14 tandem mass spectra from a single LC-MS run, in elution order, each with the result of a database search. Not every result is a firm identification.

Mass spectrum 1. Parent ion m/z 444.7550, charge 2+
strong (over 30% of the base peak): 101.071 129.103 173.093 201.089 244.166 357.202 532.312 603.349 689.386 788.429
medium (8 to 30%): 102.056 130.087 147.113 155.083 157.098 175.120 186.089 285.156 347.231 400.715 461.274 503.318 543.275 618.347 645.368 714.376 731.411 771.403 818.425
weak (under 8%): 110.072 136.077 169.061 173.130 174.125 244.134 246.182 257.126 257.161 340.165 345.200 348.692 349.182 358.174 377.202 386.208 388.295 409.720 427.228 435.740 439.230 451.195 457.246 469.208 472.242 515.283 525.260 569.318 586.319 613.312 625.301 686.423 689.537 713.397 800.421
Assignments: 147.113: y1 | 246.182: y2 | 347.231: y3 | 461.274: y4 | 532.312: y5 | 603.349: y6 | 731.411: y7 | 788.429: y8 | 157.098: b2 | 285.156: b3 | 427.228: b5 | 130.087: y1-NH3 | 515.283: y5-NH3 | 586.319: y6-NH3 | 713.397: y7-H2O | 714.376: y7-NH3 | 357.202: y7-H2O²⁺ | 771.403: y8-NH3 | 386.208: y8-NH3²⁺ | 625.301: b7-NH3 | 129.103: a2 | 257.161: a3 | 435.740: p-NH3²⁺ | 186.089: int(GQ) | 257.126: int(GQA) | 358.174: int(AANT) | 101.071: imm Q
Likeliest peptide: VGQAANTVK selected as M+1
Estimated confidence: confident, 99%
Other candidates: none in contention
Formula: C37H66N12O13
Bond coverage: 8 of 8

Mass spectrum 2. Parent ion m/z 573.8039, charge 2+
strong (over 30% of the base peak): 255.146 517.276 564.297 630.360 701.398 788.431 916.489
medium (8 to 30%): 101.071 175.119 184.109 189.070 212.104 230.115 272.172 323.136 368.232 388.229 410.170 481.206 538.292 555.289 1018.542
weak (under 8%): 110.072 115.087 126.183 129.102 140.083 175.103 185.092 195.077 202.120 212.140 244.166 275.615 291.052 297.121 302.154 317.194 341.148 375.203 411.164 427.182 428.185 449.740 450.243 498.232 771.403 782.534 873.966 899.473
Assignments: 175.119: y1 | 317.194: y3 | 388.229: y4 | 517.276: y5 | 630.360: y6 | 701.398: y7 | 788.431: y8 | 916.489: y9 | 230.115: b2 | 771.403: y8-NH3 | 899.473: y9-NH3 | 449.740: y9-H2O²⁺ | 212.104: b2-H2O | 341.148: b3-NH3 | 428.185: b4-NH3 | 498.232: b5-H2O | 101.071: a1 | 202.120: a2 | 564.297: p-H2O²⁺ | 450.243: y9-H2O²⁺ isotope
Likeliest peptide: QTQSALEAAAR selected as M+1
Estimated confidence: confident, 99%
Other candidates: none in contention
Formula: C46H80N16O18
Bond coverage: 8 of 10

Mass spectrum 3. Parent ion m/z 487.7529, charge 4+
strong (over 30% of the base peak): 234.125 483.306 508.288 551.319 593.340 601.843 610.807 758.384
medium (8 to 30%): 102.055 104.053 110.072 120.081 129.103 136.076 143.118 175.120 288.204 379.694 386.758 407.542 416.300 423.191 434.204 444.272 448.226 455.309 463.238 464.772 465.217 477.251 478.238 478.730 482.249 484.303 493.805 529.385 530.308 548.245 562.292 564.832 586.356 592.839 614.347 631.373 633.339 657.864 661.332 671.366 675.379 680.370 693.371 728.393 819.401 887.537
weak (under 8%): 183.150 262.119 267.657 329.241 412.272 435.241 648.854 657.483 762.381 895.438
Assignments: no assignments
Likeliest peptide: unassigned

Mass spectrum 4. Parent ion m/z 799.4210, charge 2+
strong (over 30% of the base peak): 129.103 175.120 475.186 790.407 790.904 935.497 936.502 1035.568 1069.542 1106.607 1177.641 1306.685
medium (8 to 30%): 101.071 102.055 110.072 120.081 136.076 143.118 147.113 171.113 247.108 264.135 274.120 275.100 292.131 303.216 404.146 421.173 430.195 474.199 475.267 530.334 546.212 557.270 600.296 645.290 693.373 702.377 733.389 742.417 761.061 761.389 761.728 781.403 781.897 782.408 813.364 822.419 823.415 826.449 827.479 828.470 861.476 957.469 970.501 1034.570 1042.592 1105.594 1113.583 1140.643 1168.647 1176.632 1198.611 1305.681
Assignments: 147.113: y1 | 303.216: y2 | 475.267: y4 | 693.373: y6 | 822.419: y7 | 935.497: y8 | 1034.570: y9 | 1105.594: y10 | 1176.632: y11 | 1305.681: y12 | 292.131: b2 | 421.173: b3 | 129.103: y1-H2O | 274.120: b2-H2O | 275.100: b2-NH3 | 404.146: b3-NH3 | 474.199: b4-H2O | 475.186: b4-NH3 | 645.290: b6-NH3 | 101.071: a1 | 264.135: a2 | 790.407: p-NH3²⁺ | 102.055: imm E | 120.081: imm F | 136.076: imm Y | 790.904: p-NH3²⁺ isotope | 823.415: y7 isotope | 936.502: y8 isotope | 1035.568: y9 isotope | 1106.607: y10 isotope | 1177.641: y11 isotope | 1306.685: y12 isotope
Likeliest peptide: QYEAAVLEFAGDRK selected as M+1
Estimated confidence: fairly confident, 90%
Other candidates: none in contention
Formula: C71H109N19O23
Bond coverage: 10 of 13

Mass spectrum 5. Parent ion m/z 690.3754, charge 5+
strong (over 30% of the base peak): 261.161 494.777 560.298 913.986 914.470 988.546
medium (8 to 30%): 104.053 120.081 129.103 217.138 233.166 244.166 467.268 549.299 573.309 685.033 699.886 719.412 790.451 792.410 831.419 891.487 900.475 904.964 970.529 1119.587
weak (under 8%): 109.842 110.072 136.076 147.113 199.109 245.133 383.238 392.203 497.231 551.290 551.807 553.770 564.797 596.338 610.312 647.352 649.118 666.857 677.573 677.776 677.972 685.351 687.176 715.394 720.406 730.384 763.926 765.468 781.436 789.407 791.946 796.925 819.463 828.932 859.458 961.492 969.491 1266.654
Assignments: 147.113: y1 | 699.886: y13²⁺ | 763.926: y14²⁺ | 596.338: y16³⁺ | 781.436: y21³⁺ | 497.231: b8²⁺ | 553.770: b9²⁺ | 610.312: b10²⁺ | 666.857: b11²⁺ | 831.419: b14²⁺ | 904.964: b15²⁺ | 961.492: b16²⁺ | 129.103: y1-H2O | 677.573: p-CH4SO⁵⁺ | 104.053: imm M | 110.072: imm H | 120.081: imm F | 677.776: p-CH4SO⁵⁺ isotope | 677.972: p-CH4SO⁵⁺ 2nd isotope
Likeliest peptide: M[Oxidation]HSHPLHHLLIVDDFLKPEEAGTLRVDAIK
Estimated confidence: leaning, 65%
Other candidates: M[Oxidation]HSHPLHHLLIVDDFLKPEEAGTLRVEGIK [doubtful, 10%]

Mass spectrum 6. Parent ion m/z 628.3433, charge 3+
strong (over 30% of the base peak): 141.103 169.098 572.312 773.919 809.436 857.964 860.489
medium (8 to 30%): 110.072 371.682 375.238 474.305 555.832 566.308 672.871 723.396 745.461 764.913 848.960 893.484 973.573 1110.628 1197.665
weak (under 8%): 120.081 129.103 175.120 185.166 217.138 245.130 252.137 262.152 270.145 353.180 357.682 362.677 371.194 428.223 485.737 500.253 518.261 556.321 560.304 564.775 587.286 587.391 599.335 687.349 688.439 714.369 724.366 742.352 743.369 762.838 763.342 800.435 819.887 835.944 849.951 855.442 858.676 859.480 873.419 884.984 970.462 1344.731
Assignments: 175.120: y1 | 262.152: y2 | 375.238: y3 | 474.305: y4 | 587.391: y5 | 688.439: y6 | 745.461: y7 | 860.489: y8 | 973.573: y9 | 1110.628: y10 | 1197.665: y11 | 599.335: y11²⁺ | 1344.731: y12 | 672.871: y12²⁺ | 723.396: y13²⁺ | 773.919: y14²⁺ | 809.436: y15²⁺ | 857.964: y16²⁺ | 572.312: y16³⁺ | 893.484: y17²⁺ | 169.098: b2 | 764.913: y14-H2O²⁺ | 800.435: y15-H2O²⁺ | 848.960: y16-H2O²⁺ | 141.103: a2 | 252.137: int(PAT-H2O) | 270.145: int(PAT) | 371.194: int(PATT) | 518.261: int(PATTF) | 110.072: imm H | 120.081: imm F
Likeliest peptide: PAPATTFSHLDGTLVLSR
Estimated confidence: confident, 99%
Other candidates: none in contention
Formula: C84H135N23O26
Bond coverage: 17 of 17

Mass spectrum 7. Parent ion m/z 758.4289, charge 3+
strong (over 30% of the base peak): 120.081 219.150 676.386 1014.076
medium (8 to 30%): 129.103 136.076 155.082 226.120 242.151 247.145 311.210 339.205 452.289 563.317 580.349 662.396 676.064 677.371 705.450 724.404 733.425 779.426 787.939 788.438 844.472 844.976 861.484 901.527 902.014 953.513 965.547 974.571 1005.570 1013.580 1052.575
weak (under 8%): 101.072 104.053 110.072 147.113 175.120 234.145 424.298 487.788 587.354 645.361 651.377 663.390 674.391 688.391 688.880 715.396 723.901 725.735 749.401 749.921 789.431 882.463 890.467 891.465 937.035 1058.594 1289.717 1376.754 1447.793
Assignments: no assignments
Likeliest peptide: unknown

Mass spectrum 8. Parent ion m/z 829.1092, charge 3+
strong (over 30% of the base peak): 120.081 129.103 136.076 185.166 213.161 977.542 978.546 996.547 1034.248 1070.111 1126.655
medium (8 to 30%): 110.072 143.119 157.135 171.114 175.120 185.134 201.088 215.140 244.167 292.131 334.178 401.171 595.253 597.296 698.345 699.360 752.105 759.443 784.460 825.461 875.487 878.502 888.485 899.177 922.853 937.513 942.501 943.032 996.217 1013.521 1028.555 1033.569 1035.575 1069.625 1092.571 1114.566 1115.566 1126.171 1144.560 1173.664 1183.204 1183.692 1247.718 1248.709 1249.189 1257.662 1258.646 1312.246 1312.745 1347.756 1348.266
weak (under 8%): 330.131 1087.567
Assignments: 175.120: y1 | 597.296: y5 | 698.345: y6 | 1013.521: y9 | 1114.566: y10 | 699.360: y13²⁺ | 185.134: b3²⁺ | 825.461: b8 | 1087.567: b10 | 1144.560: b11 | 1257.662: b12 | 110.072: imm H | 120.081: imm F | 1115.566: y10 isotope
Likeliest peptide: RLVNADGVFDGIITAIMTPGHMR selected as M+1
Estimated confidence: fairly confident, 90%
Other candidates: none in contention
Formula: C108H178N32O31S2
Bond coverage: 10 of 22

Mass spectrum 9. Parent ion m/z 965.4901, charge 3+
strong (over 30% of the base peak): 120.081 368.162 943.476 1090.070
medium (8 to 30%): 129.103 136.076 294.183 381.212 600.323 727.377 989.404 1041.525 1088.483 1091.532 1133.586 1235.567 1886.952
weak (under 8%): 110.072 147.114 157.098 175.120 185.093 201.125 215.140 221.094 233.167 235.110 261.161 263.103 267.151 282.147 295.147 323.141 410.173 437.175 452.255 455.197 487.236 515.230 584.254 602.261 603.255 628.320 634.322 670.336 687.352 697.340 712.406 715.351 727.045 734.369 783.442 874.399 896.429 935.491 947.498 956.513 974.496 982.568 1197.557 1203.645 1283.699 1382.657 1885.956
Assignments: 147.114: y1 | 381.212: y3 | 452.255: y4 | 712.406: y6 | 783.442: y7 | 982.568: y9 | 1283.699: y12 | 1885.956: y17 | 943.476: y17²⁺ | 1041.525: y19²⁺ | 1090.070: y20²⁺ | 1133.586: y21²⁺ | 221.094: b2 | 368.162: b3 | 515.230: b4 | 628.320: b5 | 715.351: b6 | 1091.532: b20²⁺ | 129.103: y1-H2O | 697.340: b6-H2O | 487.236: a4 | 600.323: a5 | 687.352: a6 | 157.098: int(SP-CO) | 185.093: int(SP) | 201.125: int(LS) | 233.167: int(FL-CO) | 235.110: int(AY) | 261.161: int(FL) | 263.103: int(DF) | 267.151: int(FF-CO) | 282.147: int(SPP) | 294.183: int(PPV) | 295.147: int(FF) | 634.322: int(PPVPQD) | 120.081: imm F | 136.076: imm Y | 1886.952: y17 isotope
Likeliest peptide: GYFFLSPPVPQDFDTAEAKAFLAAYK selected as M+1
Estimated confidence: confident, 99%
Other candidates: none in contention
Formula: C140H197N29O38
Bond coverage: 14 of 25

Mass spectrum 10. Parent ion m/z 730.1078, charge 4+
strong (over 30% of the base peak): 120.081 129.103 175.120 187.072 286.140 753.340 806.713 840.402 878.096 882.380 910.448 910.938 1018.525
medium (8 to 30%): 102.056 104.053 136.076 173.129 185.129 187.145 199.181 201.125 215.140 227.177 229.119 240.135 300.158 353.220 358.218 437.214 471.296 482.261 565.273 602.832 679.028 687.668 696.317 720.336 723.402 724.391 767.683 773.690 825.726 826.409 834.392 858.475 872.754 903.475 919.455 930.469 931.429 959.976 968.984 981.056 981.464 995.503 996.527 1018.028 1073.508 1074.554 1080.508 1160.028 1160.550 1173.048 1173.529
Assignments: 175.120: y1 | 437.214: y3 | 565.273: y4 | 696.317: y5 | 753.340: y6 | 882.380: y7 | 981.464: y8 | 1080.508: y9 | 931.429: y16²⁺ | 687.668: y18³⁺ | 1160.028: y20²⁺ | 773.690: y20³⁺ | 806.713: y21³⁺ | 840.402: y22³⁺ | 878.096: y23³⁺ | 187.072: b2 | 286.140: b3 | 919.455: b17²⁺ | 968.984: b18²⁺ | 1018.525: b19²⁺ | 482.261: b5-H2O | 910.448: b9-H2O | 910.938: b17-NH3²⁺ | 959.976: b18-H2O²⁺ | 102.056: a1 | 173.129: int(TV-CO) | 187.145: int(IT-CO) | 201.125: int(TV) | 215.140: int(IT) | 229.119: int(VE) | 104.053: imm M | 120.081: imm F
Likeliest peptide: EGVITVEEAKGLETTLEVVEGMQFDR with a potassium ion in place of a proton (+37.956 Da) (unlocalised)
Estimated confidence: fairly confident, 90%
Other candidates: none in contention

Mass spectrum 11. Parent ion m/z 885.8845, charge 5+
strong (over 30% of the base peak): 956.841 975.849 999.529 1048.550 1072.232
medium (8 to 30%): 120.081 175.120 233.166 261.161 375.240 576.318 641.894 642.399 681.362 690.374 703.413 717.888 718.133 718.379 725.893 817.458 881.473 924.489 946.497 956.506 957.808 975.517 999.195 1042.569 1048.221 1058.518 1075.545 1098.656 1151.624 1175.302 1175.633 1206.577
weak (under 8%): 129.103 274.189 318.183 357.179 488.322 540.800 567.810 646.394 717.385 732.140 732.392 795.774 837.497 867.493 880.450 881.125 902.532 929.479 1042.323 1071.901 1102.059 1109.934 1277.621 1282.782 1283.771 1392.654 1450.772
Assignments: 175.120: y1 | 867.493: y15²⁺ | 795.774: y20³⁺ | 881.473: y22³⁺ | 924.489: y23³⁺ | 956.841: y24³⁺ | 975.849: y25³⁺ | 999.529: y26³⁺ | 1048.550: y27³⁺ | 1072.232: y28³⁺ | 1109.934: y29³⁺ | 1175.302: y31³⁺ | 261.161: b2 | 318.183: b3 | 902.532: b8 | 1098.656: b10 | 1282.782: b12 | 641.894: b12²⁺ | 837.497: y8-NH3 | 233.166: a2 | 120.081: imm F | 1175.633: y31³⁺ isotope
Likeliest peptide: LFGIETKLPVIAFAGPEQEYFLIDRN[Deamidated]FAFSRPDLLIAGR
Estimated confidence: doubtful, 30%
Other candidates: none in contention

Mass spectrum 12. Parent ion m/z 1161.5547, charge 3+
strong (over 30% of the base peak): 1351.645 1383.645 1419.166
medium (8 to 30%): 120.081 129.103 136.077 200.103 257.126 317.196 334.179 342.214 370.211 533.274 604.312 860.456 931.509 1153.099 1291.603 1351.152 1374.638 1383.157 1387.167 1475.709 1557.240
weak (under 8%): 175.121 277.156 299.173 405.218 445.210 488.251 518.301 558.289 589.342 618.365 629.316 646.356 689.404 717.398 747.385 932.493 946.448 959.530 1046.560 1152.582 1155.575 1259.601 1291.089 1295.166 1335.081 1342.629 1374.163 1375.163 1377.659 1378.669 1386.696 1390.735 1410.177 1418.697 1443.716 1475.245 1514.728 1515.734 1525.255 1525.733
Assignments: no assignments
Likeliest peptide: unidentified

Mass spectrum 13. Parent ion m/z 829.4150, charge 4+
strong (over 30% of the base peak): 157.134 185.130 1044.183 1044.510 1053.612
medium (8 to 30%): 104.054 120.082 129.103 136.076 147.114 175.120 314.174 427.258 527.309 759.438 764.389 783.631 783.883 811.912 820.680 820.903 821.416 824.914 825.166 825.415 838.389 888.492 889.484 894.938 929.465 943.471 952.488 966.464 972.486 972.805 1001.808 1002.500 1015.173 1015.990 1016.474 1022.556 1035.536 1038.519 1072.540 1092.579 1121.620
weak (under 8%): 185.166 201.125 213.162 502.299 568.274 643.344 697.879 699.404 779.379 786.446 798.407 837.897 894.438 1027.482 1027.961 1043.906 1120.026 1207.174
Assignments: 147.114: y1 | 952.488: y9 | 837.897: y15²⁺ | 894.438: y16²⁺ | 1015.990: y18²⁺ | 1072.540: y19²⁺ | 1015.173: y26³⁺ | 1044.183: y27³⁺ | 185.130: b2 | 929.465: b8 | 764.389: b13²⁺ | 129.103: y1-H2O | 811.912: b14-H2O²⁺ | 157.134: a2 | 824.914: p-H2O⁴⁺ | 825.166: p-NH3⁴⁺ | 104.054: imm M | 136.076: imm Y | 825.415: p-NH3⁴⁺ isotope | 894.938: y16²⁺ isotope | 1044.510: y27³⁺ isotope
Likeliest peptide: ALSEEKRDELLNEIDEMIAYGQDGIALIK and a potassium ion in place of a proton (+37.956 Da), position not fixed by the fragments
Estimated confidence: tentative, 40%
Other candidates: none in contention

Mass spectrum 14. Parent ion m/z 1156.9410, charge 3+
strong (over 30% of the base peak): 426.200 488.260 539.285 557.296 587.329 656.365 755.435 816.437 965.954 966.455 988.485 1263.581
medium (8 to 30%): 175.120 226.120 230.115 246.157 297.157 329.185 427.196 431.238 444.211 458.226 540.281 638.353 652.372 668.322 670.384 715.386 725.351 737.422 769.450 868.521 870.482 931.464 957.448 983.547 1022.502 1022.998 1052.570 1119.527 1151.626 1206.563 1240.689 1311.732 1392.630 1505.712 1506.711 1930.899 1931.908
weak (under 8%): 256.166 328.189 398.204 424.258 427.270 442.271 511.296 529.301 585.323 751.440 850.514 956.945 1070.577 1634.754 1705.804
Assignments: 175.120: y1 | 246.157: y2 | 431.238: y4 | 488.260: y5 | 587.329: y6 | 715.386: y7 | 816.437: y8 | 931.464: y9 | 988.485: y10 | 1119.527: y11 | 1206.563: y12 | 1263.581: y13 | 1392.630: y14 | 1505.712: y15 | 1634.754: y16 | 1705.804: y17 | 1930.899: y19 | 965.954: y19²⁺ | 1022.502: y20²⁺ | 230.115: b3 | 329.185: b4 | 444.211: b5 | 557.296: b6 | 656.365: b7 | 755.435: b8 | 868.521: b9 | 983.547: b10 | 1070.577: b11 | 1240.689: b13 | 1311.732: b14 | 956.945: y19-H2O²⁺ | 957.448: y19-NH3²⁺ | 426.200: b5-H2O | 539.285: b6-H2O | 638.353: b7-H2O | 737.422: b8-H2O | 850.514: b9-H2O | 1052.570: b11-H2O | 529.301: a6 | 226.120: int(PQ) | 256.166: int(AAL) | 297.157: int(PQA) | 328.189: int(VDL) | 966.455: y19²⁺ isotope | 1022.998: y20²⁺ isotope | 1506.711: y15 isotope | 1931.908: y19 isotope
Likeliest peptide: SAAVDLVVIDSVAALIPQAELEGSMGDTQVGGQAR selected as M+1
Estimated confidence: confident, 99%
Other candidates: none in contention
Formula: C147H247N41O53S
Bond coverage: 29 of 34

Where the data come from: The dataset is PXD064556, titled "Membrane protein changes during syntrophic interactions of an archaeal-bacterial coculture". Species listed for the study: Nitratidesulfovibrio vulgaris str. Hildenborough and Methanococcus maripaludis S2. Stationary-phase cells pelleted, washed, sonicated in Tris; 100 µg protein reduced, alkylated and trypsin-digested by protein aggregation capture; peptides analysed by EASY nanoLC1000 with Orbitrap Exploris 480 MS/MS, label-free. The sample: material: whole cells; medium: CCMA medium, anaerobic, 37 °C; time: stationary phase. enzyme=trypsin. MS instrument: Orbitrap Exploris 480 | fragmentation: HCD.